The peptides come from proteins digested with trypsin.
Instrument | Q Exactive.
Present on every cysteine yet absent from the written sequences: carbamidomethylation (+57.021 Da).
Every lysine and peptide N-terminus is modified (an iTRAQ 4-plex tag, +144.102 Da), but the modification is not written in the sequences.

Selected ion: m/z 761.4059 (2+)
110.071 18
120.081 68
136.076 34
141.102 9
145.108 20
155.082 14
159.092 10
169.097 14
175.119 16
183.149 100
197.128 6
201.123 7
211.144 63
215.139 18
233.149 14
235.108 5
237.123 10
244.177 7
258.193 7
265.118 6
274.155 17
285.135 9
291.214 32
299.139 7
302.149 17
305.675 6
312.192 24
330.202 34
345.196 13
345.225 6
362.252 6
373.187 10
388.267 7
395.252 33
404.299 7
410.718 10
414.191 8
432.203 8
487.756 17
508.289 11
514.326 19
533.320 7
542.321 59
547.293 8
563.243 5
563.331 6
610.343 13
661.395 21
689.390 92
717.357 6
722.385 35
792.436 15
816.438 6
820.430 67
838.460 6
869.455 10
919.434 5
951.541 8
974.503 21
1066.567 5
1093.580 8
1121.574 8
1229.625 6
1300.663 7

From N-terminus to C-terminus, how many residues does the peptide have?
Residues: 12.

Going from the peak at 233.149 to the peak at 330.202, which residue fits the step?
The spacing comes out at 97.053. That corresponds to proline (P), residue mass 97.053.

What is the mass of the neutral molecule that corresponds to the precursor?
By the relation M = (m/z − 1.00728) × 2, M is 1520.797 Da.

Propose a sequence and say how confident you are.
LHFFMPGFAPLT
Confidence: 99%

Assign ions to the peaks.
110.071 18 immonium H
120.081 68 immonium F
136.076 34 n/a
141.102 9 int AP-CO
145.108 20 intact tag
155.082 14 int PG
159.092 10 n/a
169.097 14 int AP
175.119 16 n/a
183.149 100 int PL-CO
197.128 6 n/a
201.123 7 n/a
211.144 63 int PL
215.139 18 y2-H2O
233.149 14 y2
235.108 5 n/a
237.123 10 n/a
244.177 7 n/a
258.193 7 b1
265.118 6 n/a
274.155 17 n/a
285.135 9 int HF
291.214 32 n/a
299.139 7 n/a
302.149 17 int PGF
305.675 6 n/a
312.192 24 y3-H2O
330.202 34 y3
345.196 13 n/a
345.225 6 n/a
362.252 6 n/a
373.187 10 int PGFA
388.267 7 n/a
395.252 33 b2
404.299 7 n/a
410.718 10 n/a
414.191 8 n/a
432.203 8 int HFF
487.756 17 b7²⁺
508.289 11 n/a
514.326 19 a3
533.320 7 n/a
542.321 59 b3
547.293 8 n/a
563.243 5 int HFFM
563.331 6 n/a
610.343 13 n/a
661.395 21 a4
689.390 92 b4
717.357 6 n/a
722.385 35 n/a
792.436 15 a5
816.438 6 n/a
820.430 67 b5
838.460 6 n/a
869.455 10 n/a
919.434 5 n/a
951.541 8 n/a
974.503 21 b7
1066.567 5 n/a
1093.580 8 a8
1121.574 8 b8
1229.625 6 n/a
1300.663 7 n/a

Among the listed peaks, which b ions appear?
b1, b2, b3, b4, b5, b7 and b8.

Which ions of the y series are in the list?
y2 and y3.

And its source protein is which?
Tubulin beta-3 chain (Tubb3, Q9ERD7), residues 263 to 274 (other genes whose proteins hold it: 7).

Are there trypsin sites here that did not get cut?
No site was missed.